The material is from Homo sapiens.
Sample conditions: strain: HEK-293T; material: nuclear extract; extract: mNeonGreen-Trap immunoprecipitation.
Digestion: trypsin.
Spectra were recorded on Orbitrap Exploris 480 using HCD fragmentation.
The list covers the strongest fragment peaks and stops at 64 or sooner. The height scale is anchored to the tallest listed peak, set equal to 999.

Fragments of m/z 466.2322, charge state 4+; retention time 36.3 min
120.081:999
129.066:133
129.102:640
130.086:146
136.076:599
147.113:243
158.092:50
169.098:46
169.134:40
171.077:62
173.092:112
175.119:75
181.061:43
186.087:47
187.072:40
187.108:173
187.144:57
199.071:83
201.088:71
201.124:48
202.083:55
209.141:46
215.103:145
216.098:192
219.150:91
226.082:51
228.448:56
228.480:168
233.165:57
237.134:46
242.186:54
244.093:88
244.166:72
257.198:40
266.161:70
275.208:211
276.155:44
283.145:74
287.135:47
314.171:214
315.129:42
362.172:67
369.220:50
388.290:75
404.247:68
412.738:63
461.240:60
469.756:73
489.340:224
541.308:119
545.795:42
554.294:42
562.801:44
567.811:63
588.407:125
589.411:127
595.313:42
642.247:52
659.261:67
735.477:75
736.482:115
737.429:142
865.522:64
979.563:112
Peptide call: VDVFYNGENSPVHKEK [0.99]
PTMs: none
Elemental formula: C83H124N22O27
Bond coverage: 10 of 15
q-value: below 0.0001
Protein match: Mitochondrial translation release factor in rescue (MTRFR, Q9H3J6)
Fragment ions: 120.081 imm. F | 129.102 y1-18 | 130.086 y1-17 | 136.076 imm. Y | 147.113 y1 | 187.072 int(GE) | 187.108 a2 | 202.083 int(NS) | 209.141 int(VH-28) | 215.103 b2 | 226.082 int(EN-18) | 237.134 int(VH) | 244.093 int(EN) | 266.161 int(HK) | 276.155 y2 | 314.171 b3 | 362.172 int(DVF) | 369.220 y6^2+ | 404.247 y3 | 412.738 y7^2+ | 461.240 b4 | 469.756 y8^2+ | 541.308 y4 | 737.429 y6
Further peaks fit a co-eluting peptide: TNAENEFVTIKK, 3+, precursor 465.25. Ions: 216.098 b2 | 275.208 y2 | 287.135 b3 | 388.290 y3 | 489.340 y4 | 588.407 y5 | 659.261 b6 | 735.477 y6